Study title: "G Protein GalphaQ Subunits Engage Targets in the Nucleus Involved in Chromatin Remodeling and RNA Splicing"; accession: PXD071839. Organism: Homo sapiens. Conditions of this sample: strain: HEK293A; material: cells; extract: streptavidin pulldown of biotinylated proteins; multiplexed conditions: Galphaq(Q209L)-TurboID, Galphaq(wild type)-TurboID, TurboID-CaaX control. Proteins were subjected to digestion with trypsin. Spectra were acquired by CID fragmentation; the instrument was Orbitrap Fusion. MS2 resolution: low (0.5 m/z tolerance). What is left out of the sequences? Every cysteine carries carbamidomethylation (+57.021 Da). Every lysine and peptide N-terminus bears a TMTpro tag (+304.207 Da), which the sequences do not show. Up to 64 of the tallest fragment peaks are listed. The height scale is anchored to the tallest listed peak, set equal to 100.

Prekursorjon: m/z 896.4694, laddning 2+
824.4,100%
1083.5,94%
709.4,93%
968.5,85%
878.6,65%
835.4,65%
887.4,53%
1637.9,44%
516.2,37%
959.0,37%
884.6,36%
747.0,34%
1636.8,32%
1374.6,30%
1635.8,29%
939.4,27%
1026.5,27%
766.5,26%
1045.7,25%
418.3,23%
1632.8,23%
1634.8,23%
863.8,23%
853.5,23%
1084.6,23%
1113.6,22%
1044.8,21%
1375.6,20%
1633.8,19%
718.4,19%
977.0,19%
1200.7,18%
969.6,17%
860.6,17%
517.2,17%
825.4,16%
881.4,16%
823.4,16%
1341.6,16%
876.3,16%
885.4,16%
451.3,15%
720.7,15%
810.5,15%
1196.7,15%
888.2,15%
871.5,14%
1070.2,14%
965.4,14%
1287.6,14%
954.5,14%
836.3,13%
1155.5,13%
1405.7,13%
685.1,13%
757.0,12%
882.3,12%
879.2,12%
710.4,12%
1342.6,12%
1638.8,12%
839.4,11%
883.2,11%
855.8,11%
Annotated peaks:
824.4 → y5
1083.5 → b8
709.4 → y4
968.5 → b7
835.4 → b6-H2O
887.4 → prec-H2O++
1374.6 → y11
939.4 → y6
1026.5 → y7
766.5 → b5
418.3 → b1
853.5 → b6
1084.6 → b8 isotope
1113.6 → y8
1375.6 → y11 isotope
1200.7 → y9
969.6 → b7 isotope
825.4 → y5 isotope
1341.6 → b11
451.3 → y1
1287.6 → y10
836.3 → b6-H2O isotope
710.4 → y4 isotope
1342.6 → b11 isotope
Leading candidate: LSSSSSN(+0.98)DSGNK [near certain]
Theoretical neutral mass: 1790.9143 Da; Cleavages seen: 9 of 11; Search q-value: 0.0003; Protein: Neuroblast differentiation-associated protein AHNAK (AHNAK, Q09666); Residues: 5862-5873; Stretches of unproven order: S9-N11